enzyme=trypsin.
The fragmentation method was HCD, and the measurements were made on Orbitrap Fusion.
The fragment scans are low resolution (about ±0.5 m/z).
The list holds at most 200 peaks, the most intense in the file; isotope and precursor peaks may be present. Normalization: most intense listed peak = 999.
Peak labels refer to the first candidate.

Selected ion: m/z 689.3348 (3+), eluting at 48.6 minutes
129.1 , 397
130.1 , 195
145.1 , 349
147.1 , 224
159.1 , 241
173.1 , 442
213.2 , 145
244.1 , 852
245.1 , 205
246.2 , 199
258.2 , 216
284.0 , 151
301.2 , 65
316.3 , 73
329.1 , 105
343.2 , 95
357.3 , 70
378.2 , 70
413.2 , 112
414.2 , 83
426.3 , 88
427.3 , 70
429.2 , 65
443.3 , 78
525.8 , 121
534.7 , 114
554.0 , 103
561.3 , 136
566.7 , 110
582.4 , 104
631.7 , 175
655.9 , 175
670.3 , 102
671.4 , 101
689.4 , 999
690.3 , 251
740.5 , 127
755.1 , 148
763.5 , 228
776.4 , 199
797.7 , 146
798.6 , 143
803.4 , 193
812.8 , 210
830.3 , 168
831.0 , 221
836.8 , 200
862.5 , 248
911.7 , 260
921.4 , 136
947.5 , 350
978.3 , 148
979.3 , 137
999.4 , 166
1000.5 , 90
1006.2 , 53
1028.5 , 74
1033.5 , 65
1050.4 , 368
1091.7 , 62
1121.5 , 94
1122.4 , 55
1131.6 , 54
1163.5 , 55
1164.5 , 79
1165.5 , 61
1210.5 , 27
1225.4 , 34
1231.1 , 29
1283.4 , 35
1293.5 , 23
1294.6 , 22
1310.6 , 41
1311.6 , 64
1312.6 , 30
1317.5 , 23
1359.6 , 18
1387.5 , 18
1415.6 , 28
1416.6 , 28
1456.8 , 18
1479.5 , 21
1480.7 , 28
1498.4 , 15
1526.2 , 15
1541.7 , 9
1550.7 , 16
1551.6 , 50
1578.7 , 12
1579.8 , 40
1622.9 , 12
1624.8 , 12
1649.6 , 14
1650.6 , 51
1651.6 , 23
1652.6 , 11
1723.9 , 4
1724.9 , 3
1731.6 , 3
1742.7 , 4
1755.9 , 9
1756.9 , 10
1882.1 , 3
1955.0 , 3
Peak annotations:
y1 +K 147.1
y3 +VP 343.2
y6²⁺ +PWE 378.2
y11 1317.5
y13³⁺ +HF 534.7
y14²⁺ +G 830.3
y16³⁺ +AY 631.7
b2 +TA 173.1
b6²⁺ 301.2
b11 1163.5
b11²⁺ 582.4
b12 +F 1310.6
b12²⁺ 655.9
b14²⁺ +PW 797.7
y1-H2O 129.1
b12-NH3 1293.5
a2 145.1
y2 or b3 244.1
y15²⁺ or b16²⁺ 911.7
immonium W 159.1
b12-NH3 isotope 1294.6
Match: TAAYGHFGRDSFPWEVPK at M+1 30%; alternatively something else 70%